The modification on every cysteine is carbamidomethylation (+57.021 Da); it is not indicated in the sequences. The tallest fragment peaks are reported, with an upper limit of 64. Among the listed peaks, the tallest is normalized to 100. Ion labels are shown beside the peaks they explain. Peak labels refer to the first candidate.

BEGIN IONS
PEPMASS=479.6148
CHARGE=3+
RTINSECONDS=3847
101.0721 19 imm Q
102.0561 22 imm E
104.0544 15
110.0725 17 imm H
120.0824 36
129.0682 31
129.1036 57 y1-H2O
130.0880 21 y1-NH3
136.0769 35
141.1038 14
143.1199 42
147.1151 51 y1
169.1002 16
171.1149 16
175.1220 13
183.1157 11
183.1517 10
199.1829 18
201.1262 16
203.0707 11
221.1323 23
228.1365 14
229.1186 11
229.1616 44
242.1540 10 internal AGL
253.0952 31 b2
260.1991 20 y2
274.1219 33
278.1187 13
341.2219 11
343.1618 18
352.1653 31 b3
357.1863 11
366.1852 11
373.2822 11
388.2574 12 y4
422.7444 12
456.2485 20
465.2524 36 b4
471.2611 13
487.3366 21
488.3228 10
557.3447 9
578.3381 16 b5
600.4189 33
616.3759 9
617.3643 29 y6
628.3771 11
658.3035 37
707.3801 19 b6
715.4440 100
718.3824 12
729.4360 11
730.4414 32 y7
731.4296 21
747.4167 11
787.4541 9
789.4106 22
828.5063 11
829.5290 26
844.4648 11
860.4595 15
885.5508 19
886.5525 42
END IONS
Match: DHVLIELTQAGLK
Confidence: confident, 99%
Mods: none
Mass error: +13.3 ppm
Intensity explained: 30%
Cleavages seen: 9 of 12
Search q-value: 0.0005
Protein match: DNA replication licensing factor MCM6 (MCM6, Q14566)
Cleavage: one end was not made by the enzyme
Order taken from the database: D1-H2, T8-Q9, A10-G11

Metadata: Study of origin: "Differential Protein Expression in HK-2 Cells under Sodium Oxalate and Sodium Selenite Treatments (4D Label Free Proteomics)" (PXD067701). The sample under study is from Homo sapiens. Peptides were generated by digestion with trypsin. Instrument: Q Exactive; fragmentation: HCD.